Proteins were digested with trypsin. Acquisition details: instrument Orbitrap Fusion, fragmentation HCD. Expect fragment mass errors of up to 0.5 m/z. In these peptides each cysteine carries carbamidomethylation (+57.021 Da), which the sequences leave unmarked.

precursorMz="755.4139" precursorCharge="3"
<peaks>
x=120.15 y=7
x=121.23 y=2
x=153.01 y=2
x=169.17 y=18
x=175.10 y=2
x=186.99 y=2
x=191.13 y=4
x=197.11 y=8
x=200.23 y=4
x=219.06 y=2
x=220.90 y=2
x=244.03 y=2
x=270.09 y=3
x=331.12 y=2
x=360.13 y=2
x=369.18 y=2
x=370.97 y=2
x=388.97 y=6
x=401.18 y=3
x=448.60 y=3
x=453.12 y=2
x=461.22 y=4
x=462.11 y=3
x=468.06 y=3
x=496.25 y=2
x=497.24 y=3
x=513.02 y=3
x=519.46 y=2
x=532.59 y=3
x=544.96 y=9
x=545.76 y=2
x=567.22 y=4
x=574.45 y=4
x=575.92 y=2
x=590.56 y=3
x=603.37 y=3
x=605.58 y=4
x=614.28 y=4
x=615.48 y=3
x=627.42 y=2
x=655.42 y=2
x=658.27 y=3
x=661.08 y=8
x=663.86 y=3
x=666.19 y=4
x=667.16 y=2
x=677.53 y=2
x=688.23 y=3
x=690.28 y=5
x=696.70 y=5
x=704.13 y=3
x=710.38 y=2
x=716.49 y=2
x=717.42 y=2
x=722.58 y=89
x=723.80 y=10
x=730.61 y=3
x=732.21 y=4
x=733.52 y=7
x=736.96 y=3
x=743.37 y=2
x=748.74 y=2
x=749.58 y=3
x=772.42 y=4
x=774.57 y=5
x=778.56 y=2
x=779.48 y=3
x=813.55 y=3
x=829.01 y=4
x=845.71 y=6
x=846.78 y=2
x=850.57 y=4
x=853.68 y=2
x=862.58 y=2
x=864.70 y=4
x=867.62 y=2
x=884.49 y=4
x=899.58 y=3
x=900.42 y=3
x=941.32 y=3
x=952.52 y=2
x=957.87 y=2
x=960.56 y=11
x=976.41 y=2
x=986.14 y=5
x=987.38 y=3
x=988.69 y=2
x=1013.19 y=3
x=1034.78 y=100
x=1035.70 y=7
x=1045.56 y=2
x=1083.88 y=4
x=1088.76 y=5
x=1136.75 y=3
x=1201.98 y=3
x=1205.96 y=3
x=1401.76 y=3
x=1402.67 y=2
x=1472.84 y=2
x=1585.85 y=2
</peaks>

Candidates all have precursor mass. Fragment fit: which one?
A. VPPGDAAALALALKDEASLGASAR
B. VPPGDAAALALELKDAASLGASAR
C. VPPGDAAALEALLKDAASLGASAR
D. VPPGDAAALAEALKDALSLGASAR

D fits best. The b and y ion matches total 20 for A, 20 for B, 18 for C and 24 for D.

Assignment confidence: very strong, 99%
Matched peaks: a2 (169.17) | y1 (175.10) | b2 (197.11) | y5 (461.22) | y11++ (544.96) | y6 (574.45) | y7 or b8-H2O (661.08) | b15++ (710.38) | y23+++ (722.58) | y17++ (829.01) | y18++ (864.70) | y10 (960.56) | y21++ (986.14) | y22++ (1034.78) | y11 (1088.76)